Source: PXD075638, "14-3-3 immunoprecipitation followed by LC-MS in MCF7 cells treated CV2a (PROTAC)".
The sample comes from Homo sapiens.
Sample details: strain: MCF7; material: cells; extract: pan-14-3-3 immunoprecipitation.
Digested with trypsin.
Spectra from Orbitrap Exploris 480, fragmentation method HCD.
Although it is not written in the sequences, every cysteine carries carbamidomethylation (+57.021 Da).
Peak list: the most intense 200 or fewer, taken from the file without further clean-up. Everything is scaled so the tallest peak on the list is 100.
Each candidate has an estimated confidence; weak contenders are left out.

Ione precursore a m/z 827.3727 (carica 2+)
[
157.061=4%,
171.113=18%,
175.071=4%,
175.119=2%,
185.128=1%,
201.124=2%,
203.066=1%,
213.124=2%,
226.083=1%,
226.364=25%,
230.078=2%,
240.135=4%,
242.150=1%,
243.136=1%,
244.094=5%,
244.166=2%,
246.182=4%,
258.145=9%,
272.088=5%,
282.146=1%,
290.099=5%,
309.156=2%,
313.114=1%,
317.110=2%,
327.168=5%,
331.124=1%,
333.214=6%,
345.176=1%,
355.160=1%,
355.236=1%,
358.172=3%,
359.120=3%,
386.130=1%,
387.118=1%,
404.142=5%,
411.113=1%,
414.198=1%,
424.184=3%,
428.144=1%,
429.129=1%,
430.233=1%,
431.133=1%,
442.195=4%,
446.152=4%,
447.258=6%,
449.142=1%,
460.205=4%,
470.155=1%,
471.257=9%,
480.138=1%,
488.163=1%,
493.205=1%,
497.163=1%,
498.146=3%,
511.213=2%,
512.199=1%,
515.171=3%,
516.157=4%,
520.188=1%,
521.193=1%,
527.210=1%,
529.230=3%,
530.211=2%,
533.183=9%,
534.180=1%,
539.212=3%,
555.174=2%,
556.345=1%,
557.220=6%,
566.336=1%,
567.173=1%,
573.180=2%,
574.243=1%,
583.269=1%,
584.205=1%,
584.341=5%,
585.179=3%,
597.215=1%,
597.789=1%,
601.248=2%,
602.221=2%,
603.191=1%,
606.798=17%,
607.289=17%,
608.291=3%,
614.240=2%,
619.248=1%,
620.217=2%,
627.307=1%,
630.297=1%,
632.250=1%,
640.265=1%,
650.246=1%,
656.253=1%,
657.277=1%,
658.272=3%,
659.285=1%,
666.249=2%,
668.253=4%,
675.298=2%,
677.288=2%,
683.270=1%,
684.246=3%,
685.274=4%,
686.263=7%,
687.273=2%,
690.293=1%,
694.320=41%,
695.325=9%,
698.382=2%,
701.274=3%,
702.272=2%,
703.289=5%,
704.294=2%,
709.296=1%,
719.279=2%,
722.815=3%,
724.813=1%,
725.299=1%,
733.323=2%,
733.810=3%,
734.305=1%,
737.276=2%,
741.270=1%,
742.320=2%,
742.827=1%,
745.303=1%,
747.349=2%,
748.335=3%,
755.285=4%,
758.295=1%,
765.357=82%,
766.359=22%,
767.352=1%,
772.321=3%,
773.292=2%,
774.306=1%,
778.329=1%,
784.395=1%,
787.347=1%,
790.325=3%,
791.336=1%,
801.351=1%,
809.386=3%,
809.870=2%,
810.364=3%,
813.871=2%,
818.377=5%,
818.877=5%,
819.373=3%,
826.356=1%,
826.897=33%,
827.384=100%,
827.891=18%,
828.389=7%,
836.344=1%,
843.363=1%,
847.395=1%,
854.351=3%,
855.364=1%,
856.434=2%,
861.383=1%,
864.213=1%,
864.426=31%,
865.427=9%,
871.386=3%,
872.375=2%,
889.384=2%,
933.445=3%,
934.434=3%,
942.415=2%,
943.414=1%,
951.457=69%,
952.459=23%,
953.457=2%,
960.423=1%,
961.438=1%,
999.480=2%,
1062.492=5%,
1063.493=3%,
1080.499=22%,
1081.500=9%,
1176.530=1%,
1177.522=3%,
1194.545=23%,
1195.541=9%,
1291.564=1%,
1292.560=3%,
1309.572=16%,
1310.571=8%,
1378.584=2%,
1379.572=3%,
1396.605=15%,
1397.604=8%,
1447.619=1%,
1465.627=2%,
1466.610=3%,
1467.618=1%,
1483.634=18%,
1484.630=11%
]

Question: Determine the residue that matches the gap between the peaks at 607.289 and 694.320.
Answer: It works out to 87.031, which fits serine (S) (residue mass 87.032).

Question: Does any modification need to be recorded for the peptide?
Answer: No modifications to list.

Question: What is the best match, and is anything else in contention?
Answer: GISSDNESVASCNSVK
ID confidence: 99%
Other contenders: nothing close

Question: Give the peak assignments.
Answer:
int. SS-H2O	157.06
b2	171.11
int. SS	175.07
int. IS	201.12
int. SD	203.07
int. NE-H2O	226.08
int. DN	230.08
b3-H2O	240.14
int. NE	244.09
y2	246.18
b3	258.15
int. SSD-H2O	272.09
int. SSD	290.10
int. NES-H2O	313.11
int. SDN	317.11
b4-H2O	327.17
int. NES	331.12
y3	333.21
b4	345.18
int. DNE	359.12
int. SSDN	404.14
y4-NH3	430.23
b5-H2O	442.20
int. SDNE	446.15
y4	447.26
int. SCNS	449.14
b5	460.21
b6-NH3	557.22
b6	574.24
y5	607.29
y5 M+1	608.29
a7	675.30
y6-NH3	677.29
b7-H2O	685.27
b7-NH3	686.26
b7-NH3 M+1	687.27
y13-NH3 2+	690.29
y6	694.32
y6 M+1	695.33
b7	703.29
b7 M+1	704.29
y14-H2O 2+	733.32
y14-NH3 2+	733.81
y14-NH3 2+ M+1	734.31
y14 2+	742.32
y14 2+ M+1	742.83
y7-H2O	747.35
y7-NH3	748.34
y7	765.36
y7 M+1	766.36
b8-NH3	773.29
b8	790.33
b8 M+1	791.34
precursor-H2O 2+	818.38
precursor-H2O 2+ M+1	818.88
precursor-H2O 2+ M+2	819.37
y8-NH3	847.40
y8	864.43
y8 M+1	865.43
b9-H2O	871.39
b9	889.38
y9-H2O	933.45
y9-NH3	934.43
b10-H2O	942.42
b10-H2O M+1	943.41
y9	951.46
y9 M+1	952.46
y9 M+2	953.46
b10	960.42
y10-H2O	1062.49
y10-H2O M+1	1063.49
y10	1080.50
y10 M+1	1081.50
y11-H2O	1176.53
y11-NH3	1177.52
y11	1194.55
y11 M+1	1195.54
y12-H2O	1291.56
y12	1309.57
y12 M+1	1310.57
y13-H2O	1378.58
y13-NH3	1379.57
y13	1396.61
y13 M+1	1397.60
y14-H2O	1465.63
y14-NH3	1466.61
y14-NH3 M+1	1467.62
y14	1483.63
y14 M+1	1484.63

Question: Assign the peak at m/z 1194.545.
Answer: mz=1194.545; ion=y11; description=the last 11 residues (NESVASCNSVK), charge 1+

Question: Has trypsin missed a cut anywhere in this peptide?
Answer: None.